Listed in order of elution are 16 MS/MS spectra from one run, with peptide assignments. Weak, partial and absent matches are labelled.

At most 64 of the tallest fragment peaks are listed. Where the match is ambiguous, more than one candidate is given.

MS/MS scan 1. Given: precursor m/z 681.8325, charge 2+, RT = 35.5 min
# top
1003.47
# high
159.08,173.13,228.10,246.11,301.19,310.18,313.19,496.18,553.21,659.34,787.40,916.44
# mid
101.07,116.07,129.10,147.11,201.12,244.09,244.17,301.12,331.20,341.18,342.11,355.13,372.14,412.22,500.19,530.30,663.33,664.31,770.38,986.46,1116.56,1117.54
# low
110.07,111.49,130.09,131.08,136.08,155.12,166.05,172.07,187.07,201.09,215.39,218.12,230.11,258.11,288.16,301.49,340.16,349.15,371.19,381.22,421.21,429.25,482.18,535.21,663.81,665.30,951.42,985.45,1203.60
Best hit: TGSISEQETQGPK picked at isotope +1 (confidence 99%)
Chemical formula: C55H92N16O24
Source protein: Serine/threonine-protein kinase MRCK beta (CDC42BPB, A0A8V0YK18)
Position in protein: 969-981
Residues whose order the peaks leave open: T1-G2
Interpreted peaks:
m/z 101.07: immonium Q
m/z 129.10: y1-H2O
m/z 130.09: y1-NH3
m/z 131.08: a2
m/z 147.11: y1
m/z 159.08: b2
m/z 173.13: internal SI-CO
m/z 201.12: internal SI
m/z 218.12: a3
m/z 228.10: b3-H2O
m/z 230.11: internal TQ
m/z 244.17: y2
m/z 246.11: b3
m/z 258.11: internal EQ
m/z 288.16: internal SIS
m/z 301.19: y3
m/z 341.18: b4-H2O
m/z 412.22: y4-NH3
m/z 429.25: y4
m/z 530.30: y5
m/z 659.34: y6
m/z 770.38: y7-NH3
m/z 787.40: y7
m/z 916.44: y8
m/z 985.45: y9-H2O
m/z 986.46: y9-NH3
m/z 1003.47: y9
m/z 1116.56: y10
m/z 1203.60: y11

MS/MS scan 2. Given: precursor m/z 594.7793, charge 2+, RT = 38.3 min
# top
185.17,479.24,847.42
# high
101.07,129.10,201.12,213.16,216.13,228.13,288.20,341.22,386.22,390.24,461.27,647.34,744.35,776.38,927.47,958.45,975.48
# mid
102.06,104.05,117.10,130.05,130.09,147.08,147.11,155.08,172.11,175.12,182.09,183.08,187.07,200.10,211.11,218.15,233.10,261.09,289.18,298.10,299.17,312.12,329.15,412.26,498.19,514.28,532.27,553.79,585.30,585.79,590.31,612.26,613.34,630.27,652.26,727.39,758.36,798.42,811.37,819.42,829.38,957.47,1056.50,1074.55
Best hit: MEEANVQPNR picked at isotope +1 (confidence 90%)
Chemical formula: C47H78N16O18S
Residues whose order the peaks leave open: P8-N9
Interpreted peaks:
m/z 101.07: immonium Q
m/z 102.06: immonium E
m/z 104.05: immonium M
m/z 175.12: y1
m/z 233.10: a2
m/z 261.09: b2
m/z 386.22: y3
m/z 514.28: y4
m/z 613.34: y5
m/z 727.39: y6
m/z 798.42: y7
m/z 927.47: y8
m/z 1056.50: y9

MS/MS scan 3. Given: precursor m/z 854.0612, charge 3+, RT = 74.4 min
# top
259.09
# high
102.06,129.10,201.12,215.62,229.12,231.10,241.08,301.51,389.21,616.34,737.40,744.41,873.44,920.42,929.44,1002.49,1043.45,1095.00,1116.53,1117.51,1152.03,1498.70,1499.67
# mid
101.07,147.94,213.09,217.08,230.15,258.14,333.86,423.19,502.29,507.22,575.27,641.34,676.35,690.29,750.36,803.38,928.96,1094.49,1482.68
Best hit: EEIDTDTKEPGDLN(deam)EEQNLNQK (confidence 45%); alternatively EEIDTDTKEPGDLNEEQNLNQK picked at isotope +1 (confidence 45%)
Deamidation and a 13C precursor both add about 1 Da.
Source protein: Motile sperm domain containing 2 (MOSPD2, A0A8V0X9A6)
Position in protein: 313-334
Interpreted peaks (top candidate):
m/z 101.07: immonium Q
m/z 102.06: a1
m/z 129.10: y1-H2O
m/z 201.12: internal ID-CO
m/z 217.08: internal DT
m/z 229.12: internal ID
m/z 230.15: internal TK
m/z 231.10: a2
m/z 241.08: b2-H2O
m/z 258.14: y2-NH3
m/z 259.09: b2
m/z 389.21: y3
m/z 502.29: y4
m/z 616.34: y5
m/z 744.41: y6
m/z 750.36: y13++
m/z 873.44: y7
m/z 920.42: y16-H2O++
m/z 929.44: y16++
m/z 1002.49: y8
m/z 1043.45: b9-H2O
m/z 1095.00: y19++
m/z 1117.51: y9
m/z 1482.68: y13-NH3
m/z 1499.67: y13

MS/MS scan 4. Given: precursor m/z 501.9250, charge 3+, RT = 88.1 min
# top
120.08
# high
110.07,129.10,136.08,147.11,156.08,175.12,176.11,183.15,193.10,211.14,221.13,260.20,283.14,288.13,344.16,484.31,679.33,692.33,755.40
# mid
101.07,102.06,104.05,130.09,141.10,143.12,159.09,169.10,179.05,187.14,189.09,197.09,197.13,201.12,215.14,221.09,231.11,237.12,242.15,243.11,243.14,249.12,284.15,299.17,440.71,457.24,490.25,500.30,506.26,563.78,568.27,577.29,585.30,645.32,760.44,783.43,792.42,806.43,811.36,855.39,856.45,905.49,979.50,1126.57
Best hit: ITYFDK(cam)NYNLR (confidence 35%)
Interpreted peaks:
m/z 120.08: immonium F
m/z 136.08: immonium Y
m/z 175.12: y1
m/z 187.14: a2
m/z 197.13: b2-H2O
m/z 215.14: b2
m/z 490.25: y7++
m/z 563.78: y8++
m/z 645.32: y9++
m/z 979.50: y7
m/z 1126.57: y8

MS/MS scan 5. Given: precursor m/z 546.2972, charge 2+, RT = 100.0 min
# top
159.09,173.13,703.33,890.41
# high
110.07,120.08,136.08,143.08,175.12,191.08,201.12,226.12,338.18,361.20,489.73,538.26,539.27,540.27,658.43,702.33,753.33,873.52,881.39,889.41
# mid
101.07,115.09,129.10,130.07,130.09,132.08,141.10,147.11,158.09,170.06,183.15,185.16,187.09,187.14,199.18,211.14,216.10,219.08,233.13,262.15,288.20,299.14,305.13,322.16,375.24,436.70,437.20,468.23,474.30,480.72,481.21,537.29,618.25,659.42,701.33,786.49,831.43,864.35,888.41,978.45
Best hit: SMSQLAVLSR (confidence 90%)
Chemical formula: C45H82N14O15S
Residues whose order the peaks leave open: S1-M2, L5-A6, L8-S9
Interpreted peaks:
m/z 101.07: immonium Q
m/z 158.09: y1-NH3
m/z 175.12: y1
m/z 191.08: a2
m/z 219.08: b2
m/z 375.24: y3
m/z 474.30: y4
m/z 537.29: prec-H2O++
m/z 658.43: y6
m/z 786.49: y7
m/z 873.52: y8

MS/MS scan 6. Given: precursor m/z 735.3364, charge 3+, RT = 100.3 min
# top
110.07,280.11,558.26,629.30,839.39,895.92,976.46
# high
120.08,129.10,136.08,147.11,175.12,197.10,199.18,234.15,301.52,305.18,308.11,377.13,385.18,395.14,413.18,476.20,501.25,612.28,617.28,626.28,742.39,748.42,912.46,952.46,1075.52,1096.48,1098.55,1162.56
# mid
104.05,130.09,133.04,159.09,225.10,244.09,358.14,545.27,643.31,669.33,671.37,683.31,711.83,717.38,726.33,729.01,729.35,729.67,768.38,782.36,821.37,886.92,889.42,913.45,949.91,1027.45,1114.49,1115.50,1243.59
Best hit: TSSHPGESLMSHIGFSQDASK picked at isotope +1 (confidence 90%)
Chemical formula: C92H143N27O34S
Source protein: Mediator of RNA polymerase II transcription subunit 26 (MED26, A0A8V1AK99)
Position in protein: 453-473
Residues whose order the peaks leave open: T1-S3, P5-M10, F15-D18
Interpreted peaks:
m/z 104.05: immonium M
m/z 110.07: immonium H
m/z 120.08: immonium F
m/z 129.10: y1-H2O
m/z 130.09: y1-NH3
m/z 147.11: y1
m/z 234.15: y2
m/z 305.18: y3
m/z 385.18: a4
m/z 413.18: b4
m/z 545.27: y10++
m/z 626.28: b12++
m/z 643.31: y18+++
m/z 729.01: prec-H2O+++
m/z 782.36: y7
m/z 821.37: y8-H2O
m/z 839.39: y8
m/z 886.92: y17-H2O++
m/z 895.92: y17++
m/z 949.91: b18++
m/z 952.46: y9
m/z 1027.45: b10
m/z 1096.48: b11-H2O
m/z 1114.49: b11

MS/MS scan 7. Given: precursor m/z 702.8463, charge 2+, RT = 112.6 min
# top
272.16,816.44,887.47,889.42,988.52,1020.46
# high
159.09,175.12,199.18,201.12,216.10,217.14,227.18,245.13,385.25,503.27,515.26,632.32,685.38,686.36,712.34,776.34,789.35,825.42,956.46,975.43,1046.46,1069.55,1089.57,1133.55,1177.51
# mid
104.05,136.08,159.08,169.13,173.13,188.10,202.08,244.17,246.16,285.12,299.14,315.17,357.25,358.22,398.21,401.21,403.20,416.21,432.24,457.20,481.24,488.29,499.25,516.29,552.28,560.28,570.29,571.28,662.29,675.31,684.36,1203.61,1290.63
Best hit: LLMAWNDAENAR picked at isotope +1 (confidence 90%)
Chemical formula: C60H94N18O19S
Residues whose order the peaks leave open: A8-N10
Interpreted peaks:
m/z 104.05: immonium M
m/z 159.09: immonium W
m/z 175.12: y1
m/z 199.18: a2
m/z 227.18: b2
m/z 246.16: y2
m/z 358.22: b3
m/z 560.28: y5
m/z 675.31: y6
m/z 789.35: y7
m/z 975.43: y8
m/z 1046.46: y9
m/z 1177.51: y10
Probably co-isolated: TGILMLNM(ox)GGPER (2+), giving b2 159.08, b3 272.16, b4 385.25, y3 401.21, y5 515.26, b5 516.29, y6 662.29, y7 776.34, y8 889.42, y9 1020.46, y10 1133.55

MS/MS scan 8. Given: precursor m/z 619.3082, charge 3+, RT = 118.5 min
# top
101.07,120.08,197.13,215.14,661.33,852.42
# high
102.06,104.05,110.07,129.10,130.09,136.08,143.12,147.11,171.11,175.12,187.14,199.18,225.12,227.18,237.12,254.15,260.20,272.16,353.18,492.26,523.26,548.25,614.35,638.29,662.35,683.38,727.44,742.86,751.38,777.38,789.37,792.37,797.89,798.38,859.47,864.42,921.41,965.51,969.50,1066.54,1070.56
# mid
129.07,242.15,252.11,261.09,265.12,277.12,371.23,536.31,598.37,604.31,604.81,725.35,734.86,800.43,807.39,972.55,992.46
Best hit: ELQYNHTGTQFFEIK picked at isotope +1 (confidence 99%)
Chemical formula: C85H123N21O26
Residues whose order the peaks leave open: E1-Q3, G8-Q10, F12-E13
Interpreted peaks:
m/z 101.07: immonium Q
m/z 102.06: a1
m/z 110.07: immonium H
m/z 120.08: immonium F
m/z 129.10: y1-H2O
m/z 130.09: y1-NH3
m/z 136.08: immonium Y
m/z 147.11: y1
m/z 215.14: a2
m/z 225.12: b2-H2O
m/z 260.20: y2
m/z 353.18: b3-H2O
m/z 371.23: y3-H2O
m/z 536.31: y4
m/z 604.31: y10++
m/z 661.33: y11++
m/z 683.38: y5
m/z 742.86: y12++
m/z 797.89: y13-H2O++
m/z 798.38: y13-NH3++
m/z 969.50: y8
m/z 1070.56: y9

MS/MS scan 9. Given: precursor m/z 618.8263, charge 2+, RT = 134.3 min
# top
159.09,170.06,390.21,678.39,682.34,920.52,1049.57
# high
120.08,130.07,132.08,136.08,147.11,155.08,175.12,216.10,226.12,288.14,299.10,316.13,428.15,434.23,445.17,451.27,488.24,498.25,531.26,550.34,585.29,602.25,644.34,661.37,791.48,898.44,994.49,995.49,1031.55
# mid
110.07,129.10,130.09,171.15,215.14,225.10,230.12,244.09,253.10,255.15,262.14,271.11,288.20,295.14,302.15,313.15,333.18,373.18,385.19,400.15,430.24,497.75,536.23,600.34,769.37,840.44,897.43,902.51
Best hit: WEEIQVYLR picked at isotope +1 (confidence 99%)
Chemical formula: C58H86N14O16
Source protein: Kinectin (KTN1, Q90631)
Position in protein: 491-499
Residues whose order the peaks leave open: none
Interpreted peaks:
m/z 136.08: immonium Y
m/z 159.09: immonium W
m/z 175.12: y1
m/z 288.14: a2
m/z 288.20: y2
m/z 316.13: b2
m/z 445.17: b3
m/z 451.27: y3
m/z 550.34: y4
m/z 661.37: y5-NH3
m/z 678.39: y5
m/z 791.48: y6
m/z 902.51: y7-H2O
m/z 920.52: y7
m/z 1031.55: y8-H2O
m/z 1049.57: y8

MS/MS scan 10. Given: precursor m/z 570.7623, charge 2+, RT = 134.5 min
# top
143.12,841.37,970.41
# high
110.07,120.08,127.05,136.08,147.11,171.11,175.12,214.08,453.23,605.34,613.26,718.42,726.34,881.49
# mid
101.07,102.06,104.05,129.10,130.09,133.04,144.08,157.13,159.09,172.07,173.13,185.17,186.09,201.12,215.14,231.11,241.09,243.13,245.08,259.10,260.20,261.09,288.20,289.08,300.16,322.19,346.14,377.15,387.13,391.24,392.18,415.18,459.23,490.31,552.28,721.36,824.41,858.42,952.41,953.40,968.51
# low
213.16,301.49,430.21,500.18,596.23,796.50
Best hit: GLEDLC(cam)MFR (confidence 99%)
Chemical formula: C48H77N13O15S2
Source protein: Transketolase (TKT, F1P1A5)
Position in protein: 430-438
Residues whose order the peaks leave open: G1-L2
Interpreted peaks:
m/z 102.06: immonium E
m/z 104.05: immonium M
m/z 120.08: immonium F
m/z 133.04: immonium C(cam)
m/z 143.12: a2
m/z 171.11: b2
m/z 175.12: y1
m/z 215.14: internal LE-CO
m/z 243.13: internal LE
m/z 245.08: internal ED
m/z 300.16: b3
m/z 322.19: y2
m/z 415.18: b4
m/z 453.23: y3
m/z 596.23: y4-NH3
m/z 613.26: y4
m/z 726.34: y5
m/z 841.37: y6
m/z 952.41: y7-H2O
m/z 970.41: y7

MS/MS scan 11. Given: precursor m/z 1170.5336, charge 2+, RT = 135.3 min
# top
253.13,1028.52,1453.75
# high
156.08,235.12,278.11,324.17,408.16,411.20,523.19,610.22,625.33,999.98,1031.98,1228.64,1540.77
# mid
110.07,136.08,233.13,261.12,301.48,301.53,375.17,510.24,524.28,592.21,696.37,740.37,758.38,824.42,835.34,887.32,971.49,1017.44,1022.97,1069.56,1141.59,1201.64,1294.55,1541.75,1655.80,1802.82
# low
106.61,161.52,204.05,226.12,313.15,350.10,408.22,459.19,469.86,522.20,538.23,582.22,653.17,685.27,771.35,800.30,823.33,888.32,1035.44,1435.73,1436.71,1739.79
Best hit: YNPYM(ox)DSPQSIGFQATISAPH (confidence 99%)
Chemical formula: C104H150N26O34S
Source protein: Protein-L-isoaspartate(D-aspartate) O-methyltransferase (PCMT1, Q5F3N1)
Position in protein: 43-63
Residues whose order the peaks leave open: Y1-N2, P8-Q9
Interpreted peaks:
m/z 110.07: immonium H
m/z 136.08: immonium Y
m/z 156.08: y1
m/z 226.12: internal PQ
m/z 233.13: internal PY-CO
m/z 235.12: y2-H2O
m/z 253.13: y2
m/z 261.12: internal PY
m/z 278.11: b2
m/z 313.15: internal SPQ
m/z 324.17: y3
m/z 350.10: internal M(ox)DS
m/z 375.17: b3
m/z 408.16: internal PYM(ox)
m/z 411.20: y4
m/z 510.24: a4
m/z 522.20: internal NPYM(ox)
m/z 523.19: internal PYM(ox)D
m/z 524.28: y5
m/z 538.23: b4
m/z 610.22: internal PYM(ox)DS
m/z 625.33: y6
m/z 685.27: b5
m/z 696.37: y7
m/z 800.30: b6
m/z 824.42: y8
m/z 887.32: b7
m/z 971.49: y9
m/z 999.98: y19-CH4SO++
m/z 1022.97: y19-H2O++
m/z 1028.52: y10
m/z 1031.98: y19++
m/z 1141.59: y11
m/z 1228.64: y12
m/z 1294.55: b11-H2O
m/z 1435.73: y14-H2O
m/z 1436.71: y14-NH3
m/z 1453.75: y14
m/z 1540.77: y15
m/z 1655.80: y16
m/z 1802.82: y17

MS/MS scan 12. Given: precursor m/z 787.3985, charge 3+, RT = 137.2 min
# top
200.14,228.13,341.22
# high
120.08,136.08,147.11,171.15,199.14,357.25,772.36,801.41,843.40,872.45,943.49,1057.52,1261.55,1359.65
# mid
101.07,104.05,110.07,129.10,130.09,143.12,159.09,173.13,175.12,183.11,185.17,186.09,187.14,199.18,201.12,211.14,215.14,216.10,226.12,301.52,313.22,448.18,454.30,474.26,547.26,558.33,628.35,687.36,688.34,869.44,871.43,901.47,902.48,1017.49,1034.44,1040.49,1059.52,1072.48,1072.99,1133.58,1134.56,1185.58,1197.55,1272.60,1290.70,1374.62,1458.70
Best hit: NILITTNMVSSQNAANESNPLK picked at isotope +1 (confidence 50%); alternatively NILITTN(deam)MVSSQNAANESNPLK (confidence 40%)
Deamidation and a 13C precursor both add about 1 Da.
Source protein: TATA-box binding protein associated factor 9 (TAF9, A0A8V0ZAG4)
Position in protein: 289-310
Interpreted peaks (top candidate):
m/z 101.07: immonium Q
m/z 104.05: immonium M
m/z 129.10: y1-H2O
m/z 130.09: y1-NH3
m/z 147.11: y1
m/z 186.09: internal NA
m/z 187.14: internal IT-CO
m/z 200.14: a2
m/z 211.14: internal PL
m/z 215.14: internal IT
m/z 216.10: internal TN
m/z 228.13: b2
m/z 313.22: a3
m/z 341.22: b3
m/z 357.25: y3
m/z 448.18: internal TTNM
m/z 454.30: b4
m/z 558.33: y5
m/z 687.36: y6
m/z 801.41: y7
m/z 843.40: y16-H2O++
m/z 872.45: y8
m/z 901.47: b8
m/z 943.49: y9
m/z 1040.49: y10-NH3
m/z 1057.52: y10
m/z 1185.58: y11
m/z 1272.60: y12
m/z 1359.65: y13
m/z 1458.70: y14

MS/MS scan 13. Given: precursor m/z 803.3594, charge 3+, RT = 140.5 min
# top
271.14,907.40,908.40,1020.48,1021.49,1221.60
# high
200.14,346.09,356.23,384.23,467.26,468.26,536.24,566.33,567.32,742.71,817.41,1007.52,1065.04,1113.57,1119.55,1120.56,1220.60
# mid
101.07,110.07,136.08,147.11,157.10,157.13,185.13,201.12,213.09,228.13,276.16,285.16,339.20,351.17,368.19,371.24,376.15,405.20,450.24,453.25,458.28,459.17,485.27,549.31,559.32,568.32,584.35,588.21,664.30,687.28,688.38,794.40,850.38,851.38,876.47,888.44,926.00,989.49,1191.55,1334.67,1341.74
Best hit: DDDIEVLADETSDTAEETSPVR picked at isotope +1 (confidence 90%)
Chemical formula: C97H155N25O46
Source protein: Autophagy related 16 like 2 (ATG16L2, A0A8V0ZYB6)
Position in protein: 238-259
Residues whose order the peaks leave open: L7-T11, S12-D13, P20-R22
Interpreted peaks:
m/z 346.09: b3
m/z 371.24: y3
m/z 458.28: y4
m/z 459.17: b4
m/z 559.32: y5
m/z 588.21: b5
m/z 687.28: b6
m/z 817.41: y7
m/z 888.44: y8
m/z 989.49: y9
m/z 1191.55: y11

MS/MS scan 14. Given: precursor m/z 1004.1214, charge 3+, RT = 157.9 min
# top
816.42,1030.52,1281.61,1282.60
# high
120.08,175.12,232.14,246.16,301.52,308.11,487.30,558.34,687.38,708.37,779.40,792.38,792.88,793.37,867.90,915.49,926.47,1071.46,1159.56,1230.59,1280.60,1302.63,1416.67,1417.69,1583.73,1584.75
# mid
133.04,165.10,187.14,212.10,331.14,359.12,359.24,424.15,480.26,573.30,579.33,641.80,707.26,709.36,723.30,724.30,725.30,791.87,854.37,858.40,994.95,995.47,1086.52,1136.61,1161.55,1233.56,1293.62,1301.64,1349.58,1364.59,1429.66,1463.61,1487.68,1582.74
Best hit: TIQHVEAFC(cam)FDDQDAAEDVEEAGALAR picked at isotope +3 (confidence 99%)
Chemical formula: C127H191N35O48S
Residues whose order the peaks leave open: T1-H4, G23-A24
Interpreted peaks:
m/z 120.08: immonium F
m/z 133.04: immonium C(cam)
m/z 175.12: y1
m/z 187.14: a2
m/z 246.16: y2
m/z 308.11: internal FC(cam)
m/z 359.12: internal DDQ
m/z 359.24: y3
m/z 480.26: b4
m/z 487.30: y5
m/z 558.34: y6
m/z 579.33: b5
m/z 687.38: y7
m/z 708.37: b6
m/z 779.40: b7
m/z 816.42: y8
m/z 915.49: y9
m/z 926.47: b8
m/z 1030.52: y10
m/z 1086.52: b9
m/z 1159.56: y11
m/z 1230.59: y12
m/z 1233.56: b10
m/z 1301.64: y13
m/z 1416.67: y14
m/z 1463.61: b12

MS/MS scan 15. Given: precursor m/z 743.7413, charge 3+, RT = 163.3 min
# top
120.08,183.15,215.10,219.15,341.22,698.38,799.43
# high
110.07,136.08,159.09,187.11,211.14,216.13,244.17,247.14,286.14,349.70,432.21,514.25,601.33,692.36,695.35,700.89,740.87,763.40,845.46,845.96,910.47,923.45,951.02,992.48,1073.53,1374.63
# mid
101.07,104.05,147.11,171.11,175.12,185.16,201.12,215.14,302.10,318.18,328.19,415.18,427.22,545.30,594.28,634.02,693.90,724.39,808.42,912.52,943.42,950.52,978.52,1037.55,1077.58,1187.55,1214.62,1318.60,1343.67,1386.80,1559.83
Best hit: DVIPITDSPIVVQQHMLPPK picked at isotope +2 (confidence 90%)
Chemical formula: C101H167N25O29S
Source protein: Nuclear pore complex protein Nup155 (NUP155, F1NPS0)
Position in protein: 472-491
Residues whose order the peaks leave open: D1-V2, P4-I5, T6-S8, P9-V11, Q13-L17
Interpreted peaks:
m/z 101.07: immonium Q
m/z 104.05: immonium M
m/z 110.07: immonium H
m/z 147.11: y1
m/z 171.11: y3++
m/z 187.11: a2
m/z 215.10: b2
m/z 244.17: y2
m/z 328.19: b3
m/z 341.22: y3
m/z 427.22: internal PITD
m/z 514.25: internal PITDS
m/z 634.02: y17+++
m/z 693.90: y12++
m/z 845.46: y15++
m/z 845.96: y15++ M+1
m/z 950.52: y17++
m/z 951.02: y17++ M+1
m/z 978.52: y8
m/z 1077.58: y9
m/z 1386.80: y12

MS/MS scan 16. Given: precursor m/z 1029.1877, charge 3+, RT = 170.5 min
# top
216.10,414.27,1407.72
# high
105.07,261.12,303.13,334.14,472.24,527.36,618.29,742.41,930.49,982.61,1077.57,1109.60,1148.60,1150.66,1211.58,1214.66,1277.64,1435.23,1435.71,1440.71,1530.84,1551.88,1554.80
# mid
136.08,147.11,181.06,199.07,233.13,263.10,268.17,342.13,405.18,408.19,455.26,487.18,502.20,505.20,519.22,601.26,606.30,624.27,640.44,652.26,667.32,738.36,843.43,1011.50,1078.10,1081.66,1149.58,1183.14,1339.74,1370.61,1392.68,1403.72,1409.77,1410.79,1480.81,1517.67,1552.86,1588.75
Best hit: SQSSNDTFPTAM(ox)HIAAAQEVNEVLLPGLK picked at isotope +1 (confidence 70%); alternatively SQSSN(deam)DTFPTAM(ox)HIAAAQEVNEVLLPGLK (confidence 20%)
Deamidation and a 13C precursor both add about 1 Da.
Source protein: Fumarate hydratase, mitochondrial (FH, A0A8V0Y9B0)
Position in protein: 181-209
Interpreted peaks (top candidate):
m/z 147.11: y1
m/z 199.07: b2-NH3
m/z 216.10: b2
m/z 268.17: internal LPG
m/z 303.13: b3
m/z 414.27: y4
m/z 487.18: b5-NH3
m/z 527.36: y5
m/z 640.44: y6
m/z 667.32: internal PTAM(ox)HI
m/z 982.61: y9
m/z 1081.66: y10
m/z 1109.60: y21++
m/z 1183.14: y22++
m/z 1435.23: y27++
m/z 1480.81: y14
m/z 1551.88: y15

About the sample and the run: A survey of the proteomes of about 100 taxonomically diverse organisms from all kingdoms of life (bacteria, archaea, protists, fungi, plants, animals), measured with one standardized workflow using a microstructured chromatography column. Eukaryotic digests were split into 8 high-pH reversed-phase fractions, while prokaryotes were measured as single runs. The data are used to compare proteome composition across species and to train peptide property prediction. Experimental condition: organism: Gallus gallus; fraction: high-pH fraction 7. The proteins had been digested by trypsin. Which instrument and fragmentation? Q Exactive and HCD.